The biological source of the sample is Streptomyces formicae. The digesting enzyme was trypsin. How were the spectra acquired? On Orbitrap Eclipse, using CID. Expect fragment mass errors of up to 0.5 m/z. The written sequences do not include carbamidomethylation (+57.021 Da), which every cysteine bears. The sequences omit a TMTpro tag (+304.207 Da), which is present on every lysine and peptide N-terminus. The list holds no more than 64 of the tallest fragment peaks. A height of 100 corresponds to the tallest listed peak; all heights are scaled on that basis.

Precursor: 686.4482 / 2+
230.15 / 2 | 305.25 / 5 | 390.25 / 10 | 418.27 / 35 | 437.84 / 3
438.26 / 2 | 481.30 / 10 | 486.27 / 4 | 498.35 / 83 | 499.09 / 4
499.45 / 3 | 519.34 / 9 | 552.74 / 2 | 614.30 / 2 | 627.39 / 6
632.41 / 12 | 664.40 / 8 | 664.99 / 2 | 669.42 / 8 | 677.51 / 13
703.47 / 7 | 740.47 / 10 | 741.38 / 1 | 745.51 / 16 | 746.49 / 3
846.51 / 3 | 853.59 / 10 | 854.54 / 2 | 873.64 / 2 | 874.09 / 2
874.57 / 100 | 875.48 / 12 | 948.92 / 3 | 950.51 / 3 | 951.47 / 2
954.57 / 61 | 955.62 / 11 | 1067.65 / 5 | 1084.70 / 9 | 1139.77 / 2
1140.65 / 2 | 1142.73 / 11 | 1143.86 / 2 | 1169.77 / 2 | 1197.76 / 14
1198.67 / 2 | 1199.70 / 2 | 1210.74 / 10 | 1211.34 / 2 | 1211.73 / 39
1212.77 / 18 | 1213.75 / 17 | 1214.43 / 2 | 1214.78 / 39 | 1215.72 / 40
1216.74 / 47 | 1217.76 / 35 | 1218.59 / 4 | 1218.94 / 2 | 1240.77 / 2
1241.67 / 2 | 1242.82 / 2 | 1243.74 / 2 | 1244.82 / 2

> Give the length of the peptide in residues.
Peptide length = 9 residues.

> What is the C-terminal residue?
R = arginine.

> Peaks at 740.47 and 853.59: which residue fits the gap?
They sit 113.12 apart, and that matches leucine or isoleucine (L/I) (residue mass 113.08).

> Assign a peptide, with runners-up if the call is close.
ITLLEPLLR
Assignment confidence: 99%

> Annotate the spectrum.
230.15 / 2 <unknown> | 305.25 / 5 <y5-H2O 2+> | 390.25 / 10 <a1> | 418.27 / 35 <b1> | 437.84 / 3 <unknown>
438.26 / 2 <unknown> | 481.30 / 10 <y4-NH3> | 486.27 / 4 <unknown> | 498.35 / 83 <y4> | 499.09 / 4 <unknown>
499.45 / 3 <unknown> | 519.34 / 9 <b2> | 552.74 / 2 <unknown> | 614.30 / 2 <unknown> | 627.39 / 6 <y5>
632.41 / 12 <b3> | 664.40 / 8 <unknown> | 664.99 / 2 <unknown> | 669.42 / 8 <unknown> | 677.51 / 13 <prec-H2O 2+>
703.47 / 7 <unknown> | 740.47 / 10 <y6> | 741.38 / 1 <y6 iso1> | 745.51 / 16 <b4> | 746.49 / 3 <b4 iso1>
846.51 / 3 <a5> | 853.59 / 10 <y7> | 854.54 / 2 <y7 iso1> | 873.64 / 2 <unknown> | 874.09 / 2 <unknown>
874.57 / 100 <b5> | 875.48 / 12 <b5 iso1> | 948.92 / 3 <unknown> | 950.51 / 3 <unknown> | 951.47 / 2 <unknown>
954.57 / 61 <y8> | 955.62 / 11 <y8 iso1> | 1067.65 / 5 <b7-NH3> | 1084.70 / 9 <b7> | 1139.77 / 2 <unknown>
1140.65 / 2 <unknown> | 1142.73 / 11 <unknown> | 1143.86 / 2 <unknown> | 1169.77 / 2 <unknown> | 1197.76 / 14 <b8>
1198.67 / 2 <b8 iso1> | 1199.70 / 2 <unknown> | 1210.74 / 10 <unknown> | 1211.34 / 2 <unknown> | 1211.73 / 39 <unknown>
1212.77 / 18 <unknown> | 1213.75 / 17 <unknown> | 1214.43 / 2 <unknown> | 1214.78 / 39 <unknown> | 1215.72 / 40 <unknown>
1216.74 / 47 <unknown> | 1217.76 / 35 <unknown> | 1218.59 / 4 <unknown> | 1218.94 / 2 <unknown> | 1240.77 / 2 <unknown>
1241.67 / 2 <unknown> | 1242.82 / 2 <unknown> | 1243.74 / 2 <unknown> | 1244.82 / 2 <unknown>

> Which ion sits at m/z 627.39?
m/z 627.39 is identified as y5, representing the last 5 residues (EPLLR), charge 1+.

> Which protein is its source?
Ribosomal RNA small subunit methyltransferase G (rsmG, A0ABY3WXF0), residues 94 to 102.

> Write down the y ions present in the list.
y4, y5, y6, y7 and y8.

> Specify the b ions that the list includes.
b1, b2, b3, b4, b5, b7 and b8.